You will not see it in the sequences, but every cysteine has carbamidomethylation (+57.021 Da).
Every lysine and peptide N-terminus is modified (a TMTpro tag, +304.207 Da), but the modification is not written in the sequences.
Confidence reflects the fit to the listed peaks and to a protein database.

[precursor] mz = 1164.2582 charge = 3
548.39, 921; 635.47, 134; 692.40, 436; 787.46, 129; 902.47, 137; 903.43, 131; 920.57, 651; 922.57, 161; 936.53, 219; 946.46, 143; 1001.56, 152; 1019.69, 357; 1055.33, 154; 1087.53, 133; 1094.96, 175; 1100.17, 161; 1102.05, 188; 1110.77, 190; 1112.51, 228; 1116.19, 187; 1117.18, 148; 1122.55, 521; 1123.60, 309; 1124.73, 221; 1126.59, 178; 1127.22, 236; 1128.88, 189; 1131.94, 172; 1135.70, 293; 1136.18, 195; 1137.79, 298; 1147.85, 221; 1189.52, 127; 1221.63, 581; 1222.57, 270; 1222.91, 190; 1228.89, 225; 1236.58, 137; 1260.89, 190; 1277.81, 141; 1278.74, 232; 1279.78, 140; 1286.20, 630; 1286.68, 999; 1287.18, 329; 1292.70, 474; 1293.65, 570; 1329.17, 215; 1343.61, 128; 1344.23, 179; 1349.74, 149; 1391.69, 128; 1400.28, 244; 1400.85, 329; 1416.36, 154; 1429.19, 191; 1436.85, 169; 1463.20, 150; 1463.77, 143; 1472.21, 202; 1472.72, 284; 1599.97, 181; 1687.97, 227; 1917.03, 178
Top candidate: QGNFNAWVAGSYSN(deam)DQWLQVDLGSPK
ID confidence: 0.60
Close rivals: QGNFNAWVAGSYSNDQ(deam)WLQVDLGSPK 0.30
Same sequence; the site is what is uncertain.
Source protein: Lactadherin isoform a (MFGE8, G7MYS0)
Protein positions: 272-297
Taxon: Macaca mulatta
Observed mass: 3489.753 Da
Assignments for the leading candidate:
y2: 548.39
y3: 635.47
y4: 692.40
y6: 920.57
y7: 1019.69
y9: 1260.89
y14(2+): 946.46
y17(2+): 1100.17
y18(2+): 1135.70
b6: 936.53
b7: 1122.55
b8: 1221.63
b9: 1292.70
b10: 1349.74
b11: 1436.85
b15: 1917.03
b17(2+): 1116.19
b19(2+): 1236.58
b20(2+): 1286.20
b21(2+): 1343.61
b22(2+): 1400.28
b24(2+): 1472.21
y18-H2O(2+): 1126.59
b24-H2O(2+): 1463.20
b7 M+1: 1123.60
b8 M+1: 1222.57

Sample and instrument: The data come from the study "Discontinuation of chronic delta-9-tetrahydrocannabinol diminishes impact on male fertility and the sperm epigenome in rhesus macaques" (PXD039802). Source organism: Macaca mulatta. Conditions of this sample: run type: fraction series; material: seminal fluid; mixed conditions: pre-THC, moderate THC, heavy THC and post-discontinuation samples plus pooled reference. Cleaved with trypsin. Data acquired on Orbitrap Fusion. Fragment m/z values are accurate only to about 0.5.